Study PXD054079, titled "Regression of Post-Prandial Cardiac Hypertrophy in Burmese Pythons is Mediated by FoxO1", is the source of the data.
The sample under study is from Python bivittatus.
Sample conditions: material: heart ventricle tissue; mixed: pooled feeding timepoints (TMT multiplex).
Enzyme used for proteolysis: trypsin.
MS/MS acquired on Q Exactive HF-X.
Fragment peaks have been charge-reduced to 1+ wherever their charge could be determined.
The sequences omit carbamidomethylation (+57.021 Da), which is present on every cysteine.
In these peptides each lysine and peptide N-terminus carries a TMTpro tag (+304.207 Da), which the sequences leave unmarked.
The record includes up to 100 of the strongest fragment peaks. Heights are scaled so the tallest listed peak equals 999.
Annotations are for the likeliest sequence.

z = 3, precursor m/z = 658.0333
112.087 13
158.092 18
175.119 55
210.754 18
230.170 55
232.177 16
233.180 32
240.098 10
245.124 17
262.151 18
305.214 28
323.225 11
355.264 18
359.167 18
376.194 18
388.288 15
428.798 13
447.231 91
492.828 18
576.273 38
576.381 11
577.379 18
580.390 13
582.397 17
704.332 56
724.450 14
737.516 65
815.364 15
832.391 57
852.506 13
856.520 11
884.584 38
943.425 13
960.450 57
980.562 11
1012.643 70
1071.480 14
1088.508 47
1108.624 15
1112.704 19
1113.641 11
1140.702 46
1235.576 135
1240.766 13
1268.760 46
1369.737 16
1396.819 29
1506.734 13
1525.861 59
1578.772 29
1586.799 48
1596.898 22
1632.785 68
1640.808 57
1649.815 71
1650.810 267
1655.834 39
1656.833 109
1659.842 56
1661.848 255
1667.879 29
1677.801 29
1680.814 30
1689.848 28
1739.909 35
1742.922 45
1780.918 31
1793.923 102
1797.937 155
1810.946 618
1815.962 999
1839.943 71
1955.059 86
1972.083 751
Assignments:
175.119  y1 +R
262.151  y2 +S
376.194  y3 +N
447.231  y4 +A
576.273  y5 +E
704.332  y6 +Q
832.391  y7 +Q
960.450  y8 +Q
1088.508  y9 +Q
1235.576  y10 +F
737.516  b1 +K
884.584  b2 +F
1012.643  b3 +Q
1140.702  b4 +Q
1268.760  b5 +Q
1396.819  b6 +Q
1525.861  b7 +E
1596.898  b8 +A
158.092  y1-NH3
245.124  y2-NH3
359.167  y3-NH3
815.364  y7-NH3
943.425  y8-NH3
1071.480  y9-NH3
1112.704  a4
1240.766  a5
1972.083  p
112.087  immonium R-NH3
305.214  whole tag
Candidate sequences:
1. KFQQQQEANSR, almost certain, 99%
Calculated monoisotopic mass: 1971.0783 Da; Mass error: -0.1 ppm; Share of listed intensity explained: 34%; Bonds covered: 10 of 10; Protein: Drebrin-like protein isoform X1 (DBNL, A0A9F2NNX8); Location: 184-194; Protein's organism: Python bivittatus; Observed mass: 1971.078 Da